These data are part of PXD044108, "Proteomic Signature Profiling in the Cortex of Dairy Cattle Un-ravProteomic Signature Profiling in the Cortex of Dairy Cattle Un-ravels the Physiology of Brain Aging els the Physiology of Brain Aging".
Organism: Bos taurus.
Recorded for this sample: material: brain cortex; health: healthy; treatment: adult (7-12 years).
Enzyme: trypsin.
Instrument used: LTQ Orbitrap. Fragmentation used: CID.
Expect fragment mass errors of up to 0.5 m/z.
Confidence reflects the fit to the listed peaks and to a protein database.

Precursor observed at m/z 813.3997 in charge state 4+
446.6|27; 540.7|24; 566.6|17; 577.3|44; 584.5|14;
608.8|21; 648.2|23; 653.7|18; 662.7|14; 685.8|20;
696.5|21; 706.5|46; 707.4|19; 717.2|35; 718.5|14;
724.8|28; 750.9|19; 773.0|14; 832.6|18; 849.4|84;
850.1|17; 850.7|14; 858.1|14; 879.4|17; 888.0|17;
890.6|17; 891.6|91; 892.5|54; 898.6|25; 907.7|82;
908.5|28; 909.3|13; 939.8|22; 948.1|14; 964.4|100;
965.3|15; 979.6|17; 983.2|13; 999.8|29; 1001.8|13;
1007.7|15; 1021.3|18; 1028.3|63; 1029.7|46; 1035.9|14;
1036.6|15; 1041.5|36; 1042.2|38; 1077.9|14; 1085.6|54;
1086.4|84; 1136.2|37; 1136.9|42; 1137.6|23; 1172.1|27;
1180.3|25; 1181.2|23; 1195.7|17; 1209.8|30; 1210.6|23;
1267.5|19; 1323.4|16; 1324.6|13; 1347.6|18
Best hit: KTQTVC[Carbamidomethyl]NFTDGALVQHQEWDGKESTITR via the M+1 peak
ID confidence: 85%
Close rivals: other 15%
Mods: carbamidomethylation on C6; Chemical formula: C138H217N41O48S; Matched intensity: 47%; Cleavages seen: 14 of 27; Source protein: Fatty acid-binding protein 5 (FABP5, P55052); Position in protein: 82-109; Organism: Bos taurus; Measured neutral mass: 3249.570 Da (M+1 peak); Order not shown by the fragments: T2-C6, Q15-E18, W19-D20, G21-K22, S24-R28
Identified fragments: y5 = 577.3; y6 = 706.5; y8 = 891.6; y8 2+ = 446.6; y14 2+ = 858.1; y15 2+ = 907.7; y16 2+ = 964.4; y17 2+ = 999.8; y18 2+ = 1028.3; y19 2+ = 1085.6; y20 2+ = 1136.2; y21 2+ = 1209.8; y27 3+ = 1041.5; b6 = 718.5; b8 = 979.6; b10 = 1195.7; b18 2+ = 1029.7; b20 2+ = 1180.3; b15 2+ or b7 = 832.6; y6 13C = 707.4; y8 13C = 892.5